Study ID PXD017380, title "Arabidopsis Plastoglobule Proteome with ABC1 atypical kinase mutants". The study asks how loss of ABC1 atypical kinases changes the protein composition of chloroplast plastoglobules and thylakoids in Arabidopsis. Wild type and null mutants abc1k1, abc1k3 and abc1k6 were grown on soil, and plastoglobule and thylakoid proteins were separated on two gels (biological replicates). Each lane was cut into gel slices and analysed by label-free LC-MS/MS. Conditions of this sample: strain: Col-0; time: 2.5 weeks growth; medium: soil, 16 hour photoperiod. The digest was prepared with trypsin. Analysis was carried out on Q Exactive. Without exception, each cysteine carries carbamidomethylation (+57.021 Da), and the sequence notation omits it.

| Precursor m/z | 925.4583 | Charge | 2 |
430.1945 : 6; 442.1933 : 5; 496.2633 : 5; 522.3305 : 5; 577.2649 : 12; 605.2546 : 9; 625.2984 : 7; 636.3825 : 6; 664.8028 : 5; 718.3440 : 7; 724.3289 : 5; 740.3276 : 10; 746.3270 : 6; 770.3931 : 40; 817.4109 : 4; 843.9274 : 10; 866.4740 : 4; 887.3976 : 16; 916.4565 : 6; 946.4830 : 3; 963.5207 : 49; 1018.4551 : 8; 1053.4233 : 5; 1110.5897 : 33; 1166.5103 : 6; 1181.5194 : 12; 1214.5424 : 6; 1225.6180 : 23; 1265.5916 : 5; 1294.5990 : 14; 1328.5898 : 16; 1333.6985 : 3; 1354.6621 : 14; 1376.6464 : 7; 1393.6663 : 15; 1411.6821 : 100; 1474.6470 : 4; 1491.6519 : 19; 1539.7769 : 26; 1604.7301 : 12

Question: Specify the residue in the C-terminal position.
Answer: Residue: lysine (K).

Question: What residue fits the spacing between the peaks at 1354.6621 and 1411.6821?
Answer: The match is glycine (G): gap 57.0200, residue mass 57.0215.

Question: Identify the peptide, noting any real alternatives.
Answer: YFKGEDFPTENYIVK (0.99)

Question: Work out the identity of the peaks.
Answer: [(522.3305, "y4"), (866.4740, "y7"), (963.5207, "y8"), (1110.5897, "y9"), (1225.6180, "y10"), (1354.6621, "y11"), (1411.6821, "y12"), (1539.7769, "y13"), (770.3931, "y13^2"), (843.9274, "y14^2"), (496.2633, "b4"), (625.2984, "b5"), (740.3276, "b6"), (887.3976, "b7"), (1214.5424, "b10"), (1328.5898, "b11"), (664.8028, "b11^2"), (1491.6519, "b12"), (746.3270, "b12^2"), (1604.7301, "b13"), (1393.6663, "y12-H2O"), (916.4565, "p-H2O^2"), (430.1945, "KGED internal"), (442.1933, "PTEN internal"), (718.3440, "PTENYI internal")]

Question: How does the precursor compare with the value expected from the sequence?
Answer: The computed m/z is 925.4540; the error is therefore +4.7 ppm.